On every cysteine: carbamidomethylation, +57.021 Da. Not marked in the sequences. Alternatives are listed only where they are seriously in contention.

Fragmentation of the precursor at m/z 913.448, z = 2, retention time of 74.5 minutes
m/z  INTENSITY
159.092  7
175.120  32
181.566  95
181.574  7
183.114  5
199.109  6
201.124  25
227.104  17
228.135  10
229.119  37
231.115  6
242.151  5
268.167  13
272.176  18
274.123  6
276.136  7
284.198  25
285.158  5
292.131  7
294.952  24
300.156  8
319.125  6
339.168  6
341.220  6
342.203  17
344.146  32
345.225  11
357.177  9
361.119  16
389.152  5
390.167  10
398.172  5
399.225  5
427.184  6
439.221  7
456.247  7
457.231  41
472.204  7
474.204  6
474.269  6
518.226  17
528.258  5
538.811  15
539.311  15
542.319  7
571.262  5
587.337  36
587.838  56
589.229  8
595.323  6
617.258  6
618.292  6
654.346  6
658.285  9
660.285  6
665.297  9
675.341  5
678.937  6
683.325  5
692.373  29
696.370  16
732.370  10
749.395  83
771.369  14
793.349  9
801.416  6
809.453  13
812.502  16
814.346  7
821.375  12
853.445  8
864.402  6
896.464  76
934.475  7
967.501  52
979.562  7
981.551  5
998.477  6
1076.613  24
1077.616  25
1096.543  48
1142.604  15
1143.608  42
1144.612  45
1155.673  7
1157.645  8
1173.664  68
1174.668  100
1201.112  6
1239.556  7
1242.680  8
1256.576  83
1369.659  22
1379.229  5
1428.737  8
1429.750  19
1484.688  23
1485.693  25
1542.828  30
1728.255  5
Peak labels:
* 175.120 = y1
* 201.124 = a2
* 229.119 = b2
* 276.136 = int. AFG
* 342.203 = b3
* 344.146 = int. DLD
* 345.225 = y2
* 361.119 = int. CEA
* 389.152 = int. DLC
* 439.221 = b4-H2O
* 457.231 = b4
* 474.204 = int. LCEA
* 595.323 = y4
* 675.341 = y5-NH3
* 692.373 = y5
* 732.370 = y6-NH3
* 749.395 = y6
* 896.464 = y7
* 967.501 = y8
* 1096.543 = y9
* 1239.556 = y10-NH3
* 1256.576 = y10
* 1369.659 = y11
* 1484.688 = y12
* 1485.693 = y12 M+1
Sequences that fit: {"LDLDLCEAFGPSYK(ac)R": 0.99}
Mods: acetylation on K14
Formula: C81H124N20O26S
Share of listed intensity explained: 39%
Bond coverage: 12 of 14
Source protein: Transcriptional regulatory protein SIN3 (SIN3, P22579)
Precursor neutral mass: 1824.881 Da

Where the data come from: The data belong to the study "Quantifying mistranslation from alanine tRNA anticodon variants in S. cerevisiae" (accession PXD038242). The specimen is from Saccharomyces cerevisiae. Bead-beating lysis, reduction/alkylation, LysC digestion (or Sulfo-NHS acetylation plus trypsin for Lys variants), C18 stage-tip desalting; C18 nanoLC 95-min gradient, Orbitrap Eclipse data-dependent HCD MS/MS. Recorded for this sample: material: cells; medium: medium lacking leucine and uracil. Enzyme: trypsin. The fragmentation method was HCD, and the measurements were made on Orbitrap Eclipse.